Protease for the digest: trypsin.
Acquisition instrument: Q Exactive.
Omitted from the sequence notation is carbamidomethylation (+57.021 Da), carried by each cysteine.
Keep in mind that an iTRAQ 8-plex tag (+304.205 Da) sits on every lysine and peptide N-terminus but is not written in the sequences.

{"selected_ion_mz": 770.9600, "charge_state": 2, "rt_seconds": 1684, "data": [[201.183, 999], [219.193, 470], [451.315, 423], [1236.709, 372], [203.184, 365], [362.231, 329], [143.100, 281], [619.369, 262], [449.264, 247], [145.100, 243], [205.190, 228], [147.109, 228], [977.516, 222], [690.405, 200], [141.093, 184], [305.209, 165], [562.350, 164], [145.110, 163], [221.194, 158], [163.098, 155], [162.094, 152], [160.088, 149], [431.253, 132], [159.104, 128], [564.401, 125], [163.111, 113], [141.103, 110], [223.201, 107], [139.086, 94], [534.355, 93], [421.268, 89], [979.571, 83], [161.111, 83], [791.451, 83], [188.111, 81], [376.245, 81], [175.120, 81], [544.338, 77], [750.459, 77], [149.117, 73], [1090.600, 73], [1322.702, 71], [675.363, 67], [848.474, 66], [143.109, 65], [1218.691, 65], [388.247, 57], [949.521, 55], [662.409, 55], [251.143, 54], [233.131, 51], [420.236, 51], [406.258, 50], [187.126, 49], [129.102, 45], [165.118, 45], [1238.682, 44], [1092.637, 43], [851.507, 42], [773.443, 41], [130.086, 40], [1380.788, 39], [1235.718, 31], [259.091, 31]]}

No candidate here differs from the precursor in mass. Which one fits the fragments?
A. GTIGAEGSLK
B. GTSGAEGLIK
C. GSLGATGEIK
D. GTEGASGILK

Select C (GSLGATGEIK).

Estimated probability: 99%
Peak annotations: 305.209 cleaved tag, 362.231 b1, 421.268 a2, 431.253 b2-H2O, 449.264 b2, 451.315 y1, 534.355 a3, 544.338 b3-H2O, 562.350 b3, 564.401 y2, 619.369 b4, 662.409 a5, 690.405 b5, 750.459 y4, 773.443 b6-H2O, 791.451 b6, 848.474 b7, 851.507 y5, 949.521 a8, 977.516 b8, 979.571 y7, 1090.600 b9, 1092.637 y8